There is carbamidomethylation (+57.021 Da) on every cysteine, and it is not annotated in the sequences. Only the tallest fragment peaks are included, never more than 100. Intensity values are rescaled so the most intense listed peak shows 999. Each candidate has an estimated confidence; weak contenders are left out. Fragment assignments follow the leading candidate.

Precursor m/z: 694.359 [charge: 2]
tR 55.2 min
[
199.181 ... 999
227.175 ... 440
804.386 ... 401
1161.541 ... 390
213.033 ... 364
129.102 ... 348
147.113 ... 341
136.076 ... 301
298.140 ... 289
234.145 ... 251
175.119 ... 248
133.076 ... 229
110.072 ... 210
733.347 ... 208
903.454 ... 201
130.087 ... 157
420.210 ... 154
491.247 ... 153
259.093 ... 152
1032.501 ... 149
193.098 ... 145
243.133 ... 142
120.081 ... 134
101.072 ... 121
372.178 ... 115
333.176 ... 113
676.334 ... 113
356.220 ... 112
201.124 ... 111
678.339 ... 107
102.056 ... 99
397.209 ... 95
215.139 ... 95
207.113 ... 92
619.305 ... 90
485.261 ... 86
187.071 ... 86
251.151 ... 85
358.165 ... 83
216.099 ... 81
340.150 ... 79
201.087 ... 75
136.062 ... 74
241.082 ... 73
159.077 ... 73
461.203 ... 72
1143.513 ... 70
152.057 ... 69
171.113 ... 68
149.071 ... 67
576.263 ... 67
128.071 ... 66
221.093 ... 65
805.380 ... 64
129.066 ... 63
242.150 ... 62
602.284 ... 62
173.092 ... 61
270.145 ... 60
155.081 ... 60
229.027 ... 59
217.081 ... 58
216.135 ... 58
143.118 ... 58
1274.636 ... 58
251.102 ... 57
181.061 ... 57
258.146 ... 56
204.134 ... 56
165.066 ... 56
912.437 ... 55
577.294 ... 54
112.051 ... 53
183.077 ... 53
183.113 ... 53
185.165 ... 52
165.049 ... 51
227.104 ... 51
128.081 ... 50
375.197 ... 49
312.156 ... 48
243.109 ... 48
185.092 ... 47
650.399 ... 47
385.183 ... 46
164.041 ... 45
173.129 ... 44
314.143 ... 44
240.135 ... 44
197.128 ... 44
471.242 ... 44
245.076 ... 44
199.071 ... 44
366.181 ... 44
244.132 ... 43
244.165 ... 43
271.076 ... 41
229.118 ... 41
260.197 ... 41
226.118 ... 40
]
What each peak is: 101.072 imm(Q), 102.056 imm(E), 129.102 y1-H2O, 130.087 y1-NH3, 147.113 y1, 199.181 a2, 216.099 internal-ASG, 227.175 b2, 258.146 y2-H2O, 333.176 y3, 356.220 b3, 372.178 internal-IEE, 385.183 internal-ANQA, 420.210 y4, 485.261 b4, 491.247 y5, 602.284 y6-NH3, 619.305 y6, 733.347 y7, 804.386 y8, 903.454 y9, 1032.501 y10, 1161.541 y11
Proposed sequence: IIEEVANQASGEK
Conf.: 0.99
PTMs: none
Calculated mass: 1386.6991 Da
Matched intensity: 43%
Bonds covered: 10 of 12
Source protein: UPF0496 protein (CELE_R09A1.3, O61933)
Taxon: Caenorhabditis elegans

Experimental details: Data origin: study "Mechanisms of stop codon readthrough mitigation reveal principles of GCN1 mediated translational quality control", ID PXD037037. Species in the dataset: Caenorhabditis elegans and Homo sapiens. Proteins were cut into peptides with trypsin. Peptides were fragmented with HCD and the spectra were recorded on Q Exactive HF.